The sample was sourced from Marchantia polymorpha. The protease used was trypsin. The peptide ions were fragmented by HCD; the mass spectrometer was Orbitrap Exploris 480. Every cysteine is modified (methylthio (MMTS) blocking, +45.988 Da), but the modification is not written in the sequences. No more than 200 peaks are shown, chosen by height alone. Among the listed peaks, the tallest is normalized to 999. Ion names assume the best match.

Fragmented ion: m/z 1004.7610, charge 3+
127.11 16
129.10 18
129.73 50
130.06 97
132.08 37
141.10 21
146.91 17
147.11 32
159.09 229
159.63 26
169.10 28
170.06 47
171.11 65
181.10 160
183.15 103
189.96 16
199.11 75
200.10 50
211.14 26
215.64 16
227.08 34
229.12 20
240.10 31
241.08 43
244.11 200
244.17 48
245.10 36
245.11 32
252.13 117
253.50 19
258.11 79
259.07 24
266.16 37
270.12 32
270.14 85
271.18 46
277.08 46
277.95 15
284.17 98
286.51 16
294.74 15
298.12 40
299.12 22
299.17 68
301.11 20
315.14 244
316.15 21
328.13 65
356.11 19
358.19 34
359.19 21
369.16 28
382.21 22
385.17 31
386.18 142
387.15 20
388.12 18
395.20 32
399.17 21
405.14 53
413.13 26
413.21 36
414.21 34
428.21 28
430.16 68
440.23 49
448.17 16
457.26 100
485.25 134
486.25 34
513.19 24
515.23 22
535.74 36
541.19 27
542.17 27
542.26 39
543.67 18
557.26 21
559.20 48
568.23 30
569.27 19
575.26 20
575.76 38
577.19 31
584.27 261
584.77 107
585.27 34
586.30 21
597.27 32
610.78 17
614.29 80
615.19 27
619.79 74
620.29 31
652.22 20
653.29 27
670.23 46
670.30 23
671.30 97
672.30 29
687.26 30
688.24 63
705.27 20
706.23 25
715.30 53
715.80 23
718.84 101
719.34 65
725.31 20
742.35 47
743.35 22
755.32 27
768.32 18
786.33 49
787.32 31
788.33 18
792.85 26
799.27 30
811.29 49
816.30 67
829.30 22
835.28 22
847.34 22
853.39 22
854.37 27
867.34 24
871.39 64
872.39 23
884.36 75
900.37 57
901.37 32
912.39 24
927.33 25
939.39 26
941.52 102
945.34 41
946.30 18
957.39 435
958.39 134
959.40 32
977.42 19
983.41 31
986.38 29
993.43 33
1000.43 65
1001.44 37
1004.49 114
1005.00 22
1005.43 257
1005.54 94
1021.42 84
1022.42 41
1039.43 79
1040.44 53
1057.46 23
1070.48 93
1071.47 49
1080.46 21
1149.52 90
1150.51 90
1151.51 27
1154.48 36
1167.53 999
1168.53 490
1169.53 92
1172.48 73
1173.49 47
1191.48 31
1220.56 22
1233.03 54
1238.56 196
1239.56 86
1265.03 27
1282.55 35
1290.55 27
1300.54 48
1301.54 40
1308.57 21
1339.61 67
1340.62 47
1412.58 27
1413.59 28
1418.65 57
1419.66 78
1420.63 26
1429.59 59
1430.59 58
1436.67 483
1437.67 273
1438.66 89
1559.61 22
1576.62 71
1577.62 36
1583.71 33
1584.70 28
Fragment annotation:
m/z 129.10: y1-H2O
m/z 141.10: int. AP-CO
m/z 147.11: y1
m/z 159.09: immonium W
m/z 169.10: int. AP
m/z 171.11: int. AV
m/z 181.10: int. PT-H2O
m/z 183.15: int. PI-CO
m/z 199.11: int. PT
m/z 200.10: int. GAA
m/z 211.14: int. PI
m/z 229.12: int. VE
m/z 240.10: int. EQ-H2O
m/z 244.11: b2
m/z 245.10: int. M[+15.9949]P
m/z 245.11: b2 iso1
m/z 252.13: int. PTA-H2O
m/z 258.11: int. EQ
m/z 259.07: int. EM[+15.9949]-H2O
m/z 266.16: y2-H2O
m/z 270.14: int. PTA
m/z 277.08: int. EM[+15.9949]
m/z 284.17: y2
m/z 299.17: int. GAAV
m/z 301.11: int. GDQ
m/z 315.14: b3
m/z 316.15: b3 iso1
m/z 358.19: a4
m/z 382.21: int. PIGN
m/z 386.18: b4
m/z 387.15: int. EQE
m/z 395.20: y3-H2O
m/z 405.14: int. QEM[+15.9949]
m/z 413.21: y3
m/z 428.21: int. AVEQ
m/z 430.16: int. EGDQ
m/z 457.26: a5
m/z 485.25: b5
m/z 486.25: b5 iso1
m/z 535.74: y9++
m/z 542.26: y4
m/z 575.26: y10-H2O++
m/z 575.76: y10-NH3++
m/z 584.27: y10++
m/z 584.77: y10++ iso1
m/z 585.27: y10++ iso2
m/z 610.78: y11-H2O++
m/z 614.29: b6
m/z 619.79: y11++
m/z 620.29: y11++ iso1
m/z 653.29: y5-H2O
m/z 670.30: y12++
m/z 671.30: y5
m/z 672.30: y5 iso1
m/z 718.84: y13++
m/z 719.34: y13++ iso1
m/z 742.35: b7
m/z 743.35: b7 iso1
m/z 768.32: y6-H2O
m/z 786.33: y6
m/z 787.32: y6 iso1
m/z 788.33: y6 iso2
m/z 853.39: b8-H2O
m/z 854.37: b8-NH3
m/z 871.39: b8
m/z 872.39: b8 iso1
m/z 900.37: y7
m/z 901.37: y7 iso1
m/z 912.39: y16-NH3++
m/z 939.39: y8-H2O
m/z 957.39: y8
m/z 958.39: y8 iso1
m/z 959.40: y8 iso2
m/z 983.41: b9-NH3
m/z 1000.43: b9
m/z 1001.44: b9 iso1
m/z 1057.46: b10
m/z 1070.48: y9
m/z 1071.47: y9 iso1
m/z 1149.52: y10-H2O
m/z 1154.48: b11-H2O
m/z 1167.53: y10
m/z 1168.53: y10 iso1
m/z 1169.53: y10 iso2
m/z 1172.48: b11
m/z 1173.49: b11 iso1
m/z 1191.48: y21-NH3++
m/z 1238.56: y11
m/z 1239.56: y11 iso1
m/z 1300.54: b12
m/z 1301.54: b12 iso1
m/z 1339.61: y12
m/z 1340.62: y12 iso1
m/z 1413.59: y26++
m/z 1418.65: y13-H2O
m/z 1419.66: y13-H2O iso1
m/z 1429.59: b13
m/z 1430.59: b13 iso1
m/z 1436.67: y13
m/z 1437.67: y13 iso1
m/z 1438.66: y13 iso2
m/z 1576.62: b14
m/z 1577.62: b14 iso1
m/z 1583.71: y14
m/z 1584.70: y14 iso1
Top hit: WGAAVEQEEGDQEM[+15.9949]PTAPIGNDEEEHK, near certain, 99%
Modified residues: oxidation on M14; Chemical formula: C125H186N34O51S; Theoretical neutral mass: 3011.2727 Da; Matched intensity: 72%; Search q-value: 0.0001; Taxon: Marchantia polymorpha; Order taken from the database: none